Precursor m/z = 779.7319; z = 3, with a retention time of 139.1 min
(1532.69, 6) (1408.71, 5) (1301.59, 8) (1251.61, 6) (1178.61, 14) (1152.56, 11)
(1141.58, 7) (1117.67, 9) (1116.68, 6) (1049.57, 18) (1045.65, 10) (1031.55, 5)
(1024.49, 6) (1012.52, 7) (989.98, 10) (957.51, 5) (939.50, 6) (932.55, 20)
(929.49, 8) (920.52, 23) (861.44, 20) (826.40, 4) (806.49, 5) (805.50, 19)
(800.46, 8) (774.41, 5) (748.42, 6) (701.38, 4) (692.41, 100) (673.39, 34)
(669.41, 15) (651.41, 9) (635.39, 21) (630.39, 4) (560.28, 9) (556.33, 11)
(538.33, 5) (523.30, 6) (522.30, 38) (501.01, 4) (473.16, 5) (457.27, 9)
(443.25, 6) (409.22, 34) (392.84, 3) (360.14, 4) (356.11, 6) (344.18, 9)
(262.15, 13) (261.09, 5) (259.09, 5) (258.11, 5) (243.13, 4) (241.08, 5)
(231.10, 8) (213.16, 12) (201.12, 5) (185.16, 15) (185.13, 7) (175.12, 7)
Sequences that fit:
* VLTELLMETEEEDLGLIFSR - very high, 99%
Modifications: none
Chemical formula: C103H169N23O36S
Monoisotopic mass: 2336.1821 Da
Precursor mass error: -3.5 ppm
Bonds covered: 16 of 19
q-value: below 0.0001
Measured neutral mass: 2336.174 Da
Order taken from the database: V1-L2, T3-E4, T9-E10
Annotation: 175.12 = y1; 262.15 = y2; 409.22 = y3; 522.30 = y4; 635.39 = y5; 692.41 = y6; 805.50 = y7; 920.52 = y8; 1049.57 = y9; 1178.61 = y10; 1408.71 = y12; 213.16 = b2; 443.25 = b4; 556.33 = b5; 669.41 = b6; 800.46 = b7; 929.49 = b8; 1532.69 = b13; 1031.55 = y9-H2O; 538.33 = b5-H2O; 651.41 = b6-H2O; 1012.52 = b9-H2O; 1141.58 = b10-H2O; 185.16 = a2; 231.10 = internal TE; 241.08 = internal EE-H2O; 243.13 = internal EL; 259.09 = internal EE; 261.09 = internal ME; 344.18 = internal LTE; 360.14 = internal ETE; 457.27 = internal LTEL
Likely co-fragmented peptide: LAIQEALSMMVGAYSTLEGAQR, charge 3, m/z 780.39; its peaks: 185.13 = b2; 560.28 = y5; 774.41 = y7; 861.44 = y8; 957.51 = b9; 1152.56 = y11

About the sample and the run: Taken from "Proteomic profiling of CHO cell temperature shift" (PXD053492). Sample source (organism): Cricetulus griseus. Sample details: strain: CHO-K1 (monoclonal antibody producing); material: cells; medium: SFM-II; treatment: 37 °C (no shift). Enzymatic digestion was performed using trypsin. The peptide ions were fragmented by HCD; the mass spectrometer was Orbitrap Eclipse.